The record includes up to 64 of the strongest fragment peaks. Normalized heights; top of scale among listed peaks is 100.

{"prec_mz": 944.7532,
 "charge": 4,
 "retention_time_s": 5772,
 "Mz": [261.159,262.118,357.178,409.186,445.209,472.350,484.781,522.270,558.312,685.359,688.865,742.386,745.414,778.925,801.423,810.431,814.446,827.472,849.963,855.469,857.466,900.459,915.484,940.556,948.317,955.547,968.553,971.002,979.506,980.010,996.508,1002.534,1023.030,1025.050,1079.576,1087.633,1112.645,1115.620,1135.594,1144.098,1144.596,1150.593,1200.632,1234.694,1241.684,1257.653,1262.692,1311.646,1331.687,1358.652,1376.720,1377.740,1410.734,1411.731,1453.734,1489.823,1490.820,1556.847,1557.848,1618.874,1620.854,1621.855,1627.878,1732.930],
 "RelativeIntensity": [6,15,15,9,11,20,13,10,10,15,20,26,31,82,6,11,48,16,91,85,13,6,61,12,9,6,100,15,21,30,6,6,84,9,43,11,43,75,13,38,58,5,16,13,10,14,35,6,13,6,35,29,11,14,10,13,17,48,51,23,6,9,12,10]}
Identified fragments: 472.350 y4+, 1112.645 y10+, 1241.684 y11+, 1556.847 y14+, 778.925 y14++, 1627.878 y15+, 814.446 y15++, 849.963 y16++, 915.484 y17++, 979.506 y18++, 1023.030 y19++, 1079.576 y20++, 1144.098 y21++, 1200.632 y22++, 1257.653 y23++, 685.359 b6+, 742.386 b7+, 855.469 b8+, 968.553 b9+, 484.781 b9++, 1115.620 b10+, 558.312 b10++, 1262.692 b11+, 1376.720 b12+, 688.865 b12++, 1489.823 b13+, 745.414 b13++, 1618.874 b14+, 940.556 y8-H2O+, 971.002 y18-NH3++, 801.423 b14-NH3++, 857.466 b15-H2O++, 1150.593 b21-NH3++, 827.472 a8+, 1087.633 a10+, 1234.694 a11+, 261.159 internal LF, 262.118 internal FN, 357.178 internal NLE, 409.186 internal FFN, 445.209 internal PAFE, 522.270 internal LFFN, 980.010 y18++ M+1, 1144.596 y21++ M+1, 1490.820 b13+ M+1, 1557.848 y14+ M+1
Peptide call: LNRATEGILFFNLELSQMAAPAFEPGRQSDLLVK - almost certain, 99%
Mods: none | Formula: C170H271N45O50S | Calculated monoisotopic mass: 3774.9767 Da | Mass error: +1.8 ppm | Share of listed intensity explained: 89% | Species: Homo sapiens | Precursor neutral mass: 3774.984 Da | Order not fixed by the main ion series: L1-E6, P21-F23, P25-D30, L31-K34

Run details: The biological material was derived from Homo sapiens. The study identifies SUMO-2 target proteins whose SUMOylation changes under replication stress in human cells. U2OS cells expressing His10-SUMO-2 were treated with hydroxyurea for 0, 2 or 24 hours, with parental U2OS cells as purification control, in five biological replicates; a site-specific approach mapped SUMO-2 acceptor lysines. The sample: strain: U2OS; treatment: untreated; time: 0 h; extract: His10-SUMO-2 conjugate purification (denaturing). Digestion protease: trypsin. The fragmentation method was HCD.